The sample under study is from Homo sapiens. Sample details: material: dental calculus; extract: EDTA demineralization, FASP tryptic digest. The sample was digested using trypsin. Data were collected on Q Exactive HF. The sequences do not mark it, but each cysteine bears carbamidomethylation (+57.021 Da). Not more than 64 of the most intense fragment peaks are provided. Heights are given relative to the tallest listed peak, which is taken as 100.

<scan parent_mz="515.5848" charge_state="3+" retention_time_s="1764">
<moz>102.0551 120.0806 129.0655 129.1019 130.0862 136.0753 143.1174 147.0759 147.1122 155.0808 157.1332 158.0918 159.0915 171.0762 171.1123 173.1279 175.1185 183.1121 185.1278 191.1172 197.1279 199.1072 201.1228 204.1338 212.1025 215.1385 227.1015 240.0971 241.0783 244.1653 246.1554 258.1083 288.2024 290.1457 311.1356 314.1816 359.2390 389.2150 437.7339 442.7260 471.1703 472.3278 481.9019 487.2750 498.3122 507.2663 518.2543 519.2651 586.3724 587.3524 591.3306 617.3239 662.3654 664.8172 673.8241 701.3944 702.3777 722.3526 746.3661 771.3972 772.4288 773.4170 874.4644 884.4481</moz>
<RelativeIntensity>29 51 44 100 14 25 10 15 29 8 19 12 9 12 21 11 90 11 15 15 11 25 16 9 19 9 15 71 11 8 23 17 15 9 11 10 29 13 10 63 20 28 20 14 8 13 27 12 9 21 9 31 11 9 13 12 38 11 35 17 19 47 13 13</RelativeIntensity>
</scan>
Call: TPEEDVKEVEVDR [99%]
Elemental formula: C64H105N17O27 | Theoretical neutral mass: 1543.7366 Da | Mass error: -2.6 ppm | Explained intensity: 28% | Bond coverage: 9 of 12 | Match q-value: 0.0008 | Protein: Collagen alpha-1(XII) chain (COL12A1, Q99715) | Location: 1602-1614 | Order not shown by the fragments: E3-V6
Labelled peaks:
immonium E: 102.0551
y1-NH3: 158.0918
a2: 171.1123
y1: 175.1185
b2: 199.1072
y2: 290.1457
y3: 389.2150
y7^2+: 437.7339
int. PEED: 471.1703
y12^3+: 481.9019
y4: 518.2543
y5: 617.3239
y11-H2O^2+: 664.8172
y11^2+: 673.8241
y12^2+: 722.3526
y6: 746.3661
y7: 874.4644